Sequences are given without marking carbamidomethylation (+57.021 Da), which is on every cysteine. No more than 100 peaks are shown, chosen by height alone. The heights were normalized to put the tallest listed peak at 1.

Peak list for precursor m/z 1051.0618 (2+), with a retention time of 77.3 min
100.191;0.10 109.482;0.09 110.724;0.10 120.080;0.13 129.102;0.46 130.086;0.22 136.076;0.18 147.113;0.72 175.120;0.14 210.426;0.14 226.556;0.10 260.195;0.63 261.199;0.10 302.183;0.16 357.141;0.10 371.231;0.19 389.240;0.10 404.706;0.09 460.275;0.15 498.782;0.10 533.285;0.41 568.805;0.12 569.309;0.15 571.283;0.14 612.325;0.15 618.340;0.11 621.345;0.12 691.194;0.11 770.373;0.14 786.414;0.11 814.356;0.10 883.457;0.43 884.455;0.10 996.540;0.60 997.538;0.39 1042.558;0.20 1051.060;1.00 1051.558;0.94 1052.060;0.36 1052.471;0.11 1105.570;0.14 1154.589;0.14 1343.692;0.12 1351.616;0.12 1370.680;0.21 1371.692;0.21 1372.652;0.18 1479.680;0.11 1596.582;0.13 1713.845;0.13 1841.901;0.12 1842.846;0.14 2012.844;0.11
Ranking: {"RGEVEAQIISASELSAAELK": "secure, 99%"}
Molecular formula: C89H153N25O33
Calculated mass: 2100.1063 Da
Mass error: +1.3 ppm
Intensity explained: 74%
Source protein: ATP synthase subunit O, mitochondrial (PTTT1_LOCUS46706, A0A8J9SHL9)
Protein positions: 145-164
Order not fixed by the main ion series: R1-E5, A6-Q7, S10-A11, S12-E13, S15-A16
Fragment ions:
- y1, 147.113
- y2, 260.195
- y3, 389.240
- y4, 460.275
- y6, 618.340
- y11, 1105.570
- b5, 571.283
- b7, 770.373
- b8, 883.457
- b9, 996.540
- b11, 1154.589
- b13, 1370.680
- b18, 1841.901
- y1-H2O, 129.102
- y1-NH3, 130.086
- y3-H2O, 371.231
- b10-H2O²⁺, 533.285
- b11-H2O²⁺, 568.805
- b12-H2O²⁺, 612.325
- parent-NH3²⁺, 1042.558
- parent²⁺, 1051.060
- y2 iso1, 261.199
- b11-H2O²⁺ iso1, 569.309
- b8 iso1, 884.455
- b9 iso1, 997.538
- parent²⁺ iso1, 1051.558
- parent²⁺ iso2, 1052.060
- b13 iso1, 1371.692

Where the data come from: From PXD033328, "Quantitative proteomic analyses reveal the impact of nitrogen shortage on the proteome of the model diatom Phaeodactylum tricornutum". The material is from Phaeodactylum tricornutum. The study provides a reference proteome of the model diatom Phaeodactylum tricornutum under nitrogen shortage. Cells were grown for 7 days in triplicate flasks in nitrogen-rich (10N10P) or nitrate-free (00N10P) artificial seawater medium, and proteomes were compared by label-free quantitative proteomics. Sample conditions: strain: Pt1 CCMP2561; material: cells; time: 7 days. Digest: trypsin. How were the spectra acquired? On Q Exactive HF, using HCD.